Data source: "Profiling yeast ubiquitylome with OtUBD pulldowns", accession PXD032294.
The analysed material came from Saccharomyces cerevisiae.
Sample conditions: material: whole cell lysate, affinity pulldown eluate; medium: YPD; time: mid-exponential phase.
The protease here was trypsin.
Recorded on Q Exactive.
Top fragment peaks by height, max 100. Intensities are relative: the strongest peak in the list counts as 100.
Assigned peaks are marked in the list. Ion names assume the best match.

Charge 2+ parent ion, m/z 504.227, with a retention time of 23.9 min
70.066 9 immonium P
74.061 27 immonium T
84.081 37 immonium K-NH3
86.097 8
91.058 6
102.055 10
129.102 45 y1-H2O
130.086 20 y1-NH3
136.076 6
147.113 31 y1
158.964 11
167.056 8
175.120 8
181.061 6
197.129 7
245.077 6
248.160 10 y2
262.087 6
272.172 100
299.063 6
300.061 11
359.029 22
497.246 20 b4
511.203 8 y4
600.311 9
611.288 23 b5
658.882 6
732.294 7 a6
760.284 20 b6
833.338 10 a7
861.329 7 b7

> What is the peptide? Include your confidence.
RPQDNC[+45.9877]TK [fairly confident]

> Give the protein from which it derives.
DnaJ homolog 1, mitochondrial (MDJ1, P35191), residues 280 to 287.